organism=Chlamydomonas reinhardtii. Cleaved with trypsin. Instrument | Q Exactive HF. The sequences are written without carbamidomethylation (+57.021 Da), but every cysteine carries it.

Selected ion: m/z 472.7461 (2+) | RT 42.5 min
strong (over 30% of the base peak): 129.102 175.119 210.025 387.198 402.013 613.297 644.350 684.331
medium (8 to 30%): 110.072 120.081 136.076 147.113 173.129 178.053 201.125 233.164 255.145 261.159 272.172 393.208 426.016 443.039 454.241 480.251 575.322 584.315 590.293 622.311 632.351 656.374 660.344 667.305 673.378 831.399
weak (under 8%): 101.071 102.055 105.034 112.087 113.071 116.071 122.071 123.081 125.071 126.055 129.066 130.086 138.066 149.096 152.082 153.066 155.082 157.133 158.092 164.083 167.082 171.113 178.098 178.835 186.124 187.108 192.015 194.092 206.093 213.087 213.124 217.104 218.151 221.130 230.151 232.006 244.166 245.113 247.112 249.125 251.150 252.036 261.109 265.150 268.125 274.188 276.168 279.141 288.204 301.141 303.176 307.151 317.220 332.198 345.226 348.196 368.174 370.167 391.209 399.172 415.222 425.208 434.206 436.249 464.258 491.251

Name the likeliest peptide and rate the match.
LFAPEPDR (confidence 95%)

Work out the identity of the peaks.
{"imm E": 102.06, "imm R-17": 112.09, "imm F": 120.08, "y1-17": 158.09, "y1": 175.12, "a2": 233.16, "b2": 261.16, "y5^2": 307.15, "b3": 332.20, "y3-17": 370.17, "y3": 387.20, "y5": 613.30, "y6-17": 667.31, "y6": 684.33, "y7": 831.40}

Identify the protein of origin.
Protein ROOT HAIR DEFECTIVE 3 homolog (CHLRE_10g439600v5, A0A2K3DAF4), residues 154 to 161.